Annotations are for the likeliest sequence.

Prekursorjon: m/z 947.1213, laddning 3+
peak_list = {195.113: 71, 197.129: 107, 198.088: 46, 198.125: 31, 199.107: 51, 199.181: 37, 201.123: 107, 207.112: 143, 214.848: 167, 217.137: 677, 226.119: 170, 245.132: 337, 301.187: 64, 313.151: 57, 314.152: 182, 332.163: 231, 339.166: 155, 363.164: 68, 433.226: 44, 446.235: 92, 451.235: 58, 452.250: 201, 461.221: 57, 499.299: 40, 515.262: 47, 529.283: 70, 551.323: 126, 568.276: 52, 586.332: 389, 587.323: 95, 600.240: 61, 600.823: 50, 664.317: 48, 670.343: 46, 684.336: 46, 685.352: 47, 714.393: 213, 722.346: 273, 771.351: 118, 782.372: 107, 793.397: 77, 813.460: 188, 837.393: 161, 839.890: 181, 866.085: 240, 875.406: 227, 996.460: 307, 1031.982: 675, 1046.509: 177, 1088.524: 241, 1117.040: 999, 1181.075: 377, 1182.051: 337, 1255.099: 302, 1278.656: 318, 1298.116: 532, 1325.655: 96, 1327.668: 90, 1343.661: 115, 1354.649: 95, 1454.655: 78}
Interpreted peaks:
- y(4), 446.235
- y(6), 722.346
- y(13)^2, 771.351
- y(14)^2, 839.890
- y(15)^2, 875.406
- y(17)^2, 996.460
- y(18)^2, 1031.982
- y(19)^2, 1088.524
- y(20)^2, 1117.040
- y(21)^2, 1181.075
- y(23)^2, 1298.116
- y(24)^2, 1354.649
- b(2), 245.132
- b(3), 332.163
- b(6), 664.317
- b(3)-18, 314.152
- b(4)-18, 461.221
- a(2), 217.137
- int(LS), 201.123
- int(SFQ), 363.164
ID: MLSFQGLAELAHREYQAGDFEAAER
Probability correct: 0.99
Modified residues: none
Chemical formula: C124H187N35O40S
Intensity explained: 54%
Bond coverage: 13 of 24
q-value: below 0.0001
From protein: UDP-N-acetylglucosamine--peptide N-acetylglucosaminyltransferase 110 kDa subunit (Ogt, Q8CGY8)
Protein positions: 18-42

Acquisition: The sample material stems from Mus musculus. The sample: material: nuclear extract; extract: GFP-trap immunoprecipitate. The protein sample was treated with trypsin for digestion. The fragmentation method was HCD, and the measurements were made on Q Exactive HF-X.